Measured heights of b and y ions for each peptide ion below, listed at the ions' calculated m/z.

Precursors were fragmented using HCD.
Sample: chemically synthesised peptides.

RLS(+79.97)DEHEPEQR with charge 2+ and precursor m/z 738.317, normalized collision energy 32
175.119 <16> [y1] 270.192 <19> [b2] 303.178 <68> [y2] 529.273 <100> [y4] 552.218 <24> [b4]
658.315 <14> [y5] 795.374 <27> [y6] 924.417 <59> [y7] 947.362 <33> [b7] 1039.444 <27> [y8]

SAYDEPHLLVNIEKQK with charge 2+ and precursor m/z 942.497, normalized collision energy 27
147.113 <2> [y1] 159.076 <6> [b2] 275.171 <25> [y2] 322.140 <8> [b3] 403.266 <29> [y3]
437.167 <13> [b4] 532.309 <17> [y4] 566.209 <15> [b5] 611.369 <13> [y10²⁺] 620.304 <3> [b11²⁺]
645.393 <7> [y5] 659.896 <100> [y11²⁺] 663.262 <2> [b6] 724.417 <49> [y12²⁺] 759.436 <35> [y6]
781.930 <25> [y13²⁺] 800.321 <19> [b7] 805.415 <4> [b14²⁺] 858.504 <29> [y7] 863.462 <40> [y14²⁺]
869.444 <51> [b15²⁺] 898.981 <4> [y15²⁺] 913.405 <37> [b8] 971.588 <41> [y8] 1026.489 <28> [b9]
1084.672 <21> [y9] 1125.557 <32> [b10] 1221.731 <11> [y10] 1239.600 <13> [b11] 1318.784 <68> [y11]
1352.684 <18> [b12] 1447.827 <4> [y12] 1481.727 <28> [b13] 1562.854 <5> [y13] 1609.822 <22> [b14]

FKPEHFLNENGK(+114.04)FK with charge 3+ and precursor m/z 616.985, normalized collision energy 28
147.113 <4> [y1] 276.171 <15> [b2] 294.181 <4> [y2] 320.166 <1> [b5²⁺] 393.700 <3> [b6²⁺]
450.242 <3> [b7²⁺] 507.264 <2> [b8²⁺] 532.280 <2> [y8²⁺] 536.319 <1> [y3] 571.785 <2> [b9²⁺]
593.341 <6> [y4] 605.814 <1> [y9²⁺] 639.325 <4> [b5] 657.317 <1> [b11²⁺] 674.344 <17> [y10²⁺]
707.383 <8> [y5] 738.865 <2> [y11²⁺] 778.386 <9> [b12²⁺] 786.393 <2> [b6] 787.392 <100> [y12²⁺]
836.426 <6> [y6] 851.439 <2> [y13²⁺] 899.477 <1> [b7] 950.469 <14> [y7] 1063.553 <8> [y8]
1210.621 <5> [y9]

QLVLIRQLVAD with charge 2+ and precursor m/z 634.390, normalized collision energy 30
134.045 <67> [y1] 205.082 <64> [y2] 242.150 <62> [b2] 341.218 <37> [b3] 454.302 <18> [b4]
482.819 <16> [b8²⁺] 701.394 <49> [y6] 723.488 <27> [b6] 814.478 <30> [y7] 927.562 <59> [y8]
964.630 <26> [b8] 1026.631 <100> [y9] 1063.699 <24> [b9]